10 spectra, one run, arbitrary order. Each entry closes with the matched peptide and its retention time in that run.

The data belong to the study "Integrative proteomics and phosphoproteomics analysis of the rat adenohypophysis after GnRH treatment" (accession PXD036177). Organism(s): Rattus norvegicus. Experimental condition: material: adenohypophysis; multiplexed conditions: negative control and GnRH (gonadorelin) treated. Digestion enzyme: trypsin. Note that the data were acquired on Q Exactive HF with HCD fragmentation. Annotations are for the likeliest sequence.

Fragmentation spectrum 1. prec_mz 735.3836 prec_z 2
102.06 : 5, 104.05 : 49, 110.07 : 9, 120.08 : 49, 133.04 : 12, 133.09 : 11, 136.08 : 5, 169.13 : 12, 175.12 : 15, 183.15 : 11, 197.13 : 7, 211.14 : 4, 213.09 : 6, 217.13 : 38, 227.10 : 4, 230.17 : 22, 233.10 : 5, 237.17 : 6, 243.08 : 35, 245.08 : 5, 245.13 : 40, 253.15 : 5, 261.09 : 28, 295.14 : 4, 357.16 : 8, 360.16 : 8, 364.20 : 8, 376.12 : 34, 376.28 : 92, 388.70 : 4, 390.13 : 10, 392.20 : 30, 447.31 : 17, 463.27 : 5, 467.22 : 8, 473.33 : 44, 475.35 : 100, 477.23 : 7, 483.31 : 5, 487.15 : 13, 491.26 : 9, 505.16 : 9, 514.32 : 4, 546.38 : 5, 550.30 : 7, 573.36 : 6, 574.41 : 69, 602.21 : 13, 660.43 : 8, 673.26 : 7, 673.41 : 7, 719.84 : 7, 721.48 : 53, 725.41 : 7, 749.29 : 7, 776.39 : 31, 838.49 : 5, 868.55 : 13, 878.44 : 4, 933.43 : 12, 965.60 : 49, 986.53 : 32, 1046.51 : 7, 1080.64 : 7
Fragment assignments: 376.28 -> y(1) +K[TMT6plex], 475.35 -> y(2) +V, 574.41 -> y(3) +V, 721.48 -> y(4) +F, 868.55 -> y(5) +F, 965.60 -> y(6) +P, 483.31 -> y(6)++, 1080.64 -> y(7) +D, 261.09 -> b(2) +[Acetyl]-SM, 390.13 -> b(3) +E, 505.16 -> b(4) +D, 602.21 -> b(5) +P, 749.29 -> b(6) +F, 243.08 -> b(2)-H2O, 487.15 -> b(4)-H2O, 102.06 -> a(1), 233.10 -> a(2), 213.09 -> int DP, 217.13 -> int PF-CO, 245.08 -> int ED, 245.13 -> int PF, 295.14 -> int FF, 360.16 -> int DPF, 376.12 -> int MED, 392.20 -> int PFF, 491.26 -> int PFFV, 104.05 -> M immonium, 120.08 -> F immonium, 230.17 -> whole tag
Rank 1: [Acetyl]-SMEDPFFVVK[TMT6plex] (0.99)
Eluted at 52.5 min

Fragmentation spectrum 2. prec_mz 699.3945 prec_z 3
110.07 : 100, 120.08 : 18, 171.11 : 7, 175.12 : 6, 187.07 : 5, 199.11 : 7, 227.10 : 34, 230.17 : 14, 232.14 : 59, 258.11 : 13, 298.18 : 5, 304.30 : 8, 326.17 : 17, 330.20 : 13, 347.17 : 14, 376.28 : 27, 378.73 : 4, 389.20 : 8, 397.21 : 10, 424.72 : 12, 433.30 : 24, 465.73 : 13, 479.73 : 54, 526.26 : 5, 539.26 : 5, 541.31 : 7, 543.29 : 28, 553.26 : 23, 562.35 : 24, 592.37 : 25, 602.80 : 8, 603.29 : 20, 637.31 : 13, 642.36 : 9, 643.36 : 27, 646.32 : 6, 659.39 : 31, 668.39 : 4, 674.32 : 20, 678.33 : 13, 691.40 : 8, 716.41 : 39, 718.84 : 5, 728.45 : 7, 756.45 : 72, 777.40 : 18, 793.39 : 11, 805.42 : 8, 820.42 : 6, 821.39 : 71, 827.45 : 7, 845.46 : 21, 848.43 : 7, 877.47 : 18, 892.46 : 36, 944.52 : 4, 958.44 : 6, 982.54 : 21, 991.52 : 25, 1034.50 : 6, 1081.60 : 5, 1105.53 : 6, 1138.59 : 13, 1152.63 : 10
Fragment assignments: 376.28 -> y(1) +K[TMT6plex], 433.30 -> y(2) +G, 659.39 -> y(4) +PE, 330.20 -> y(4)++, 716.41 -> y(5) +G, 845.46 -> y(6) +E, 944.52 -> y(7) +V, 877.47 -> y(15)++, 643.36 -> b(4), 756.45 -> b(5) +I, 982.54 -> b(7) +PE, 1081.60 -> b(8) +V, 1152.63 -> b(9) +A, 642.36 -> y(4)-NH3, 827.45 -> y(6)-H2O, 728.45 -> a(5), 326.17 -> int PEV, 397.21 -> int PEVA, 230.17 -> whole tag
Rank 1: [TMT6plex]-LDANIPEVAVEGPEGK[TMT6plex] (0.99)
Eluted at 45.6 min

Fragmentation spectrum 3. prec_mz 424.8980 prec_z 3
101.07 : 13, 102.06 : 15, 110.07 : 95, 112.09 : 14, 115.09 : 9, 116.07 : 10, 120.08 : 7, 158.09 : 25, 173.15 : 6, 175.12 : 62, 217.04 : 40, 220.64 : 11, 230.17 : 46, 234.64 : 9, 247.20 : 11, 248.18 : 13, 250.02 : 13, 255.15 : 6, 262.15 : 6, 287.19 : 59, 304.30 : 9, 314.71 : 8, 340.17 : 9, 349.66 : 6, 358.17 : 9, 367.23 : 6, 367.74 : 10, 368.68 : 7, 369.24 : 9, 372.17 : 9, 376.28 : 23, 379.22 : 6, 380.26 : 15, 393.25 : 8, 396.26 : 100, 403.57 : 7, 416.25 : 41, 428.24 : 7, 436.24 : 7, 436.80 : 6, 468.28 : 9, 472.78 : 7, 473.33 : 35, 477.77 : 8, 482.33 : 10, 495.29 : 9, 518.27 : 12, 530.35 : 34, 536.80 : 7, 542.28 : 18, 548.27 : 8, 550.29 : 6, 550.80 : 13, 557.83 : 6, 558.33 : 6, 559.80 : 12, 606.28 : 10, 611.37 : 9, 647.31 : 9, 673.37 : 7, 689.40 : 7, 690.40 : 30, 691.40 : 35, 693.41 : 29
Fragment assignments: 376.28 -> y(1) +K[TMT6plex], 473.33 -> y(2) +P, 530.35 -> y(3) +G, 606.28 -> b(3) +[TMT6plex]-M[Oxidation]DN, 372.17 -> b(4)++ +H, 428.24 -> b(2)-CH4SO, 542.28 -> b(3)-CH4SO, 403.57 -> precursor-CH4SO+++, 110.07 -> H immonium, 230.17 -> whole tag
Rank 1: [TMT6plex]-M[Oxidation]DNHGPK[TMT6plex] (0.95)
Eluted at 8.3 min

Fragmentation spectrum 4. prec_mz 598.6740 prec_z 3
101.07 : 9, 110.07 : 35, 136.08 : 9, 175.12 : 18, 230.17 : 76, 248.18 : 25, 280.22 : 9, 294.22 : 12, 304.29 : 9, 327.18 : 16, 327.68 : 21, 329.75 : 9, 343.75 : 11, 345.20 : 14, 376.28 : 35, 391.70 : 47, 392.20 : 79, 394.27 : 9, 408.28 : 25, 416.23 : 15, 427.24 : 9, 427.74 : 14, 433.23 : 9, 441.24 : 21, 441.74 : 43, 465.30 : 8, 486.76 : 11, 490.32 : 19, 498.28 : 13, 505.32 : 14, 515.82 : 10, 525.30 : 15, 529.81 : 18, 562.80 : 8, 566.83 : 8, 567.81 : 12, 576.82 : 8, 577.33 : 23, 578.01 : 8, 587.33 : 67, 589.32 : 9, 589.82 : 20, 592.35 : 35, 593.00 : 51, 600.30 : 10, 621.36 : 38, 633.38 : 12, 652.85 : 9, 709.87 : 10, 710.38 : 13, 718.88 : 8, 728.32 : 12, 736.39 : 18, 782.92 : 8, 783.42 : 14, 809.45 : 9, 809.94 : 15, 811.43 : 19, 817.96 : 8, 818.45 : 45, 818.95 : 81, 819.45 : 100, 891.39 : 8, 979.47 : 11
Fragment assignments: 376.28 -> y(1) +K[TMT6plex], 490.32 -> y(2) +N, 621.36 -> y(3) +M, 736.39 -> y(4) +D, 979.47 -> y(6) +NE, 294.22 -> b(1)++ +[TMT6plex]-K[TMT6plex], 343.75 -> b(2)++ +V, 408.28 -> b(3)++ +E, 465.30 -> b(4)++ +N, 529.81 -> b(5)++ +E, 587.33 -> b(6)++ +D, 652.85 -> b(7)++ +M, 709.87 -> b(8)++ +N, 593.00 -> precursor-NH3+++, 230.17 -> whole tag, 710.38 -> b(8)++ isotope
Rank 1: [TMT6plex]-K[TMT6plex]VENEDMNK[TMT6plex] (0.99)
Eluted at 19.1 min

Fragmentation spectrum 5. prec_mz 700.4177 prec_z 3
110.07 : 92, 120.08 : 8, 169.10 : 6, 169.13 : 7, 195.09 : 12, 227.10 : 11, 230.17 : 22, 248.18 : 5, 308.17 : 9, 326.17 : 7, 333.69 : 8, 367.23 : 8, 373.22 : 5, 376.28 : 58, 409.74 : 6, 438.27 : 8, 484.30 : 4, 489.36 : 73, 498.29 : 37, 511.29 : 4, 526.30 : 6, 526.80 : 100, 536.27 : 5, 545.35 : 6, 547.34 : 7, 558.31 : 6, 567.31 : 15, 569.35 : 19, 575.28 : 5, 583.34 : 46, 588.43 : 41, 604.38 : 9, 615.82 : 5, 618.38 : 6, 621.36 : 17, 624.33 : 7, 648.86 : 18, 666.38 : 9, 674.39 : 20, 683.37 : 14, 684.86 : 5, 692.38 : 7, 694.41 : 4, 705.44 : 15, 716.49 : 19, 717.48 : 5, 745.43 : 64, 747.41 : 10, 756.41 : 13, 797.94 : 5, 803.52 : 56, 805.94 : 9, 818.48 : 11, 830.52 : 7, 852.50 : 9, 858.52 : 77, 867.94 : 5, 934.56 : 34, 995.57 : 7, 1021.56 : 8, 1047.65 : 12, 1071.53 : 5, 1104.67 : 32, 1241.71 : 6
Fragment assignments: 376.28 -> y(1) +K[TMT6plex], 489.36 -> y(2) +I, 588.43 -> y(3) +V, 716.49 -> y(4) +Q, 803.52 -> y(5) +S, 934.56 -> y(6) +M, 1047.65 -> y(7) +L, 1104.67 -> y(8) +G, 621.36 -> y(9)++ +H, 545.35 -> b(3) +[TMT6plex]-TTI, 674.39 -> b(4) +E, 745.43 -> b(5) +A, 858.52 -> b(6) +I, 995.57 -> b(7) +H, 498.29 -> b(7)++, 526.80 -> b(8)++ +G, 583.34 -> b(9)++ +L, 648.86 -> b(10)++ +M, 692.38 -> b(11)++ +S, 756.41 -> b(12)++ +Q, 805.94 -> b(13)++ +V, 683.37 -> b(11)-H2O++, 830.52 -> a(6), 694.41 -> precursor-H2O+++, 195.09 -> int HG, 308.17 -> int IHG, 110.07 -> H immonium, 230.17 -> whole tag
Rank 1: [TMT6plex]-TTIEAIHGLMSQVIK[TMT6plex] (0.99)
Eluted at 49.0 min

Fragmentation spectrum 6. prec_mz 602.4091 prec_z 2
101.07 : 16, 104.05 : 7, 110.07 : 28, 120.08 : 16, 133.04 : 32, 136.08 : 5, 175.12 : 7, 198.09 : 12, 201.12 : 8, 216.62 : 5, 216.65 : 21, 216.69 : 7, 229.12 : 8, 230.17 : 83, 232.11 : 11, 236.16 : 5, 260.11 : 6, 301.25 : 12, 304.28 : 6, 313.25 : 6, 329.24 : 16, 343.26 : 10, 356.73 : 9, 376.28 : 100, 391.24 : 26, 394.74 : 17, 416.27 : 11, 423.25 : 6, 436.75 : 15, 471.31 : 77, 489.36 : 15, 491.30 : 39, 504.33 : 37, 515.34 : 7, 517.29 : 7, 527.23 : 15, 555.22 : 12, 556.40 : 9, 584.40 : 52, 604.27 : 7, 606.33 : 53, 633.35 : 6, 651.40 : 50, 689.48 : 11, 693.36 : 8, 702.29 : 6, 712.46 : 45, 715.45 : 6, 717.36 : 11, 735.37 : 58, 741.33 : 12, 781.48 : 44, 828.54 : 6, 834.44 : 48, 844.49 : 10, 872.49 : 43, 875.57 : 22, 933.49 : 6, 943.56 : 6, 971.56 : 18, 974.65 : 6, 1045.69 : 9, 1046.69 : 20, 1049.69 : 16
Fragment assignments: 376.28 -> y(1) +K[TMT6plex], 489.36 -> y(2) +L, 689.48 -> y(4) +SL, 875.57 -> y(6) +SV, 329.24 -> b(1) +[TMT6plex]-V, 416.27 -> b(2) +S, 515.34 -> b(3) +V, 715.45 -> b(5) +SL, 828.54 -> b(6) +L, 301.25 -> a(1), 230.17 -> whole tag
Rank 1: [TMT6plex]-VSVSLLK[TMT6plex] (0.90)
Eluted at 43.5 min

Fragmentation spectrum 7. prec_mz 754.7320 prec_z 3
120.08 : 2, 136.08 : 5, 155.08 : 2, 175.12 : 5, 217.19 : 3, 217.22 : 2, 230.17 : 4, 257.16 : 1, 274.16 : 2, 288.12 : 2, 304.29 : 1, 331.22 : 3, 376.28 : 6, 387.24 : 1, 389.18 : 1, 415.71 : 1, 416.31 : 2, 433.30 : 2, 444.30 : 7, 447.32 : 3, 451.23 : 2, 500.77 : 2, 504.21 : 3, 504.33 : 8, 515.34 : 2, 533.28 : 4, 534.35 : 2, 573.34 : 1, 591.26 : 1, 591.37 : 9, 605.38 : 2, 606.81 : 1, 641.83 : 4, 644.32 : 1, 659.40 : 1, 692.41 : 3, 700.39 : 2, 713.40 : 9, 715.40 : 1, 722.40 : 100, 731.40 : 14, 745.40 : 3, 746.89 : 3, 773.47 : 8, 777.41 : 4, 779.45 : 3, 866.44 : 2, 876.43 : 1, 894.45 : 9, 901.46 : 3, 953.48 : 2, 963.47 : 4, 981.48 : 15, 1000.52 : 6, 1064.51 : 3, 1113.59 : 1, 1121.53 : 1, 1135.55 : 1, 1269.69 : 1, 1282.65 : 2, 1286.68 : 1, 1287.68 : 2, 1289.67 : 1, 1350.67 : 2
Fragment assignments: 376.28 -> y(1) +K[TMT6plex], 433.30 -> y(2) +G, 534.35 -> y(3) +T, 605.38 -> y(4) +A, 773.47 -> y(6) +PA, 387.24 -> y(6)++, 981.48 -> y(18)++, 715.40 -> b(5), 901.46 -> b(7) +DA, 1000.52 -> b(8) +V, 659.40 -> y(5)-NH3, 230.17 -> whole tag
Rank 1: [TMT6plex]-AASQQDAVTEGAMPAATGK[TMT6plex] (0.99)
Looks chimeric with: [TMT6plex]-ESSPTYSPGFSDSTSGAK[TMT6plex] (3+, m/z 755.04): 504.33 -> y(3), 533.28 -> b(3), 591.37 -> y(4), 692.41 -> y(5), 779.45 -> y(6), 1135.55 -> b(9), 1282.65 -> y(11)
Eluted at 29.2 min

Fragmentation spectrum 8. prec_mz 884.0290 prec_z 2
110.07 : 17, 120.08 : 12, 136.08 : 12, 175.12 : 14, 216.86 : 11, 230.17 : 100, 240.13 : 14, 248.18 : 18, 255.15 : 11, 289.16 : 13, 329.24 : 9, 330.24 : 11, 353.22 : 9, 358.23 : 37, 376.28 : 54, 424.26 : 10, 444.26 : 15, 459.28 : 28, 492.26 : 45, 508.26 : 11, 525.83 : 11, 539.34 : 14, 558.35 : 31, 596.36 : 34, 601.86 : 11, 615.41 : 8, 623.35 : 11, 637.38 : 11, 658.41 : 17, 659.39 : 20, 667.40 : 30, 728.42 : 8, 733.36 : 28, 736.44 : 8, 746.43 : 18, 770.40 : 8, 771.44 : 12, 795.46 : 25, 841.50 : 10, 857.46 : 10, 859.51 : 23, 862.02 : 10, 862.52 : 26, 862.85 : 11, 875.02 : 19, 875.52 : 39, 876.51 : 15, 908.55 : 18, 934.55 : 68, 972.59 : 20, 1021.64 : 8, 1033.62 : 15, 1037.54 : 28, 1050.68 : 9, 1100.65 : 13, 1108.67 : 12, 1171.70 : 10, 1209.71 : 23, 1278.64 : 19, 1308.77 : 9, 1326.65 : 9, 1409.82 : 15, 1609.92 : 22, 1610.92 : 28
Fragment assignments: 376.28 -> y(1) +K[TMT6plex], 539.34 -> y(2) +Y, 596.36 -> y(3) +G, 667.40 -> y(4) +A, 795.46 -> y(5) +Q, 908.55 -> y(6) +L, 1209.71 -> y(9) +TSL, 1308.77 -> y(10) +V, 1409.82 -> y(11) +T, 358.23 -> b(1) +[TMT6plex]-Q, 459.28 -> b(2) +T, 558.35 -> b(3) +V, 659.39 -> b(4) +T, 746.43 -> b(5) +S, 859.51 -> b(6) +L, 972.59 -> b(7) +L, 1100.65 -> b(8) +Q, 1171.70 -> b(9) +A, 728.42 -> b(5)-H2O, 841.50 -> b(6)-H2O, 330.24 -> a(1), 875.02 -> precursor-H2O++, 875.52 -> precursor-NH3++, 136.08 -> Y immonium, 230.17 -> whole tag
Rank 1: [TMT6plex]-QTVTSLLQAGYK[TMT6plex] (0.99)
Eluted at 45.3 min

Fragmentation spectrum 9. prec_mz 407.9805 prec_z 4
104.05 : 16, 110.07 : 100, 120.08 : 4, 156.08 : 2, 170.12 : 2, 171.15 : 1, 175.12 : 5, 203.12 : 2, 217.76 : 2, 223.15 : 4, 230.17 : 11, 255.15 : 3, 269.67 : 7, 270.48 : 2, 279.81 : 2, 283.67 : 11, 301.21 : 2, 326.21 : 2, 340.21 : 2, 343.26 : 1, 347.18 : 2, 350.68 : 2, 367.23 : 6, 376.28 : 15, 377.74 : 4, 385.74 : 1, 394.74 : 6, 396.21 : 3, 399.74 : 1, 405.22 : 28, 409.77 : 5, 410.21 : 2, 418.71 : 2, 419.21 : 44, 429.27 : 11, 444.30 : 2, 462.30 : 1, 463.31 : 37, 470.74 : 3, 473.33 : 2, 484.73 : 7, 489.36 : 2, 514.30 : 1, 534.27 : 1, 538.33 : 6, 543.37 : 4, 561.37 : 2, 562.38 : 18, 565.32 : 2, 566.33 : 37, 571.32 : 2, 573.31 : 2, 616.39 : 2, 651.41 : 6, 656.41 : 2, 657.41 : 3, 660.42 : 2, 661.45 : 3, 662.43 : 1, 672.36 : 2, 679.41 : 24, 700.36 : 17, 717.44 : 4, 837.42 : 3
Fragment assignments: 376.28 -> y(1) +K[TMT6plex], 463.31 -> y(2) +S, 562.38 -> y(3) +V, 661.45 -> y(4) +V, 367.23 -> b(1) +[TMT6plex]-H, 514.30 -> b(2) +F, 571.32 -> b(3) +G, 700.36 -> b(4) +E, 350.68 -> b(4)++, 837.42 -> b(5) +H, 419.21 -> b(5)++, 279.81 -> b(5)+++, 484.73 -> b(6)++ +M, 534.27 -> b(7)++ +V, 223.15 -> y(2)-H2O++, 410.21 -> b(5)-H2O++, 672.36 -> a(4), 104.05 -> M immonium, 110.07 -> H immonium, 120.08 -> F immonium, 230.17 -> whole tag
Rank 1: [TMT6plex]-HFGEHMVVSK[TMT6plex] (0.99)
Eluted at 23.3 min

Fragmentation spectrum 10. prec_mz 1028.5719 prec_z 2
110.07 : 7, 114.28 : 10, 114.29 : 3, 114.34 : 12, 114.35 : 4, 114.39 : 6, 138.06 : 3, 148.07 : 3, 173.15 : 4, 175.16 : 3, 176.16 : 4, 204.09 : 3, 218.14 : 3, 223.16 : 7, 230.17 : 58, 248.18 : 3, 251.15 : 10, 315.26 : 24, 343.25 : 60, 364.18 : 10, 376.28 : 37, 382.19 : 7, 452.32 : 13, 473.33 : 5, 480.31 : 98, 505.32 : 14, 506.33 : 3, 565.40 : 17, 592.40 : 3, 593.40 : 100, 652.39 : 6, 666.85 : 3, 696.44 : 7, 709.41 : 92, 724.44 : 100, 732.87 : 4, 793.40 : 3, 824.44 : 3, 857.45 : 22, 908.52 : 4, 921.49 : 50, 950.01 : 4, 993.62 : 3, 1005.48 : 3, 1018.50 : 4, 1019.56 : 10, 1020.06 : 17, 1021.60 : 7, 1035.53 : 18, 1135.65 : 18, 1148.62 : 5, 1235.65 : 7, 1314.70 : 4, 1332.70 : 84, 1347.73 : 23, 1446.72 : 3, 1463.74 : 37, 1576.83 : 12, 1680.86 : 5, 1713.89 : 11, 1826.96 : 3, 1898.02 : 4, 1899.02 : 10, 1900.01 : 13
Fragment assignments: 376.28 -> y(1) +K[TMT6plex], 505.32 -> y(2) +E, 652.39 -> y(3) +F, 709.41 -> y(4) +G, 824.44 -> y(5) +D, 921.49 -> y(6) +P, 1035.53 -> y(7) +N, 1148.62 -> y(8) +L, 1235.65 -> y(9) +S, 1332.70 -> y(10) +P, 666.85 -> y(10)++, 1463.74 -> y(11) +M, 1576.83 -> y(12) +I, 1713.89 -> y(13) +H, 857.45 -> y(13)++, 343.25 -> b(1) +[TMT6plex]-I, 480.31 -> b(2) +H, 593.40 -> b(3) +I, 724.44 -> b(4) +M, 908.52 -> b(6) +PS, 1021.60 -> b(7) +L, 1135.65 -> b(8) +N, 1347.73 -> b(10) +PD, 1680.86 -> b(13) +GFE, 1018.50 -> y(7)-NH3, 1314.70 -> y(10)-H2O, 1446.72 -> y(11)-NH3, 315.26 -> a(1), 452.32 -> a(2), 565.40 -> a(3), 696.44 -> a(4), 993.62 -> a(7), 1019.56 -> precursor-H2O++, 1020.06 -> precursor-NH3++, 223.16 -> int HI-CO, 251.15 -> int HI, 382.19 -> int HIM, 110.07 -> H immonium, 230.17 -> whole tag
Rank 1: [TMT6plex]-IHIMPSLNPDGFEK[TMT6plex] (0.99)
Eluted at 45.8 min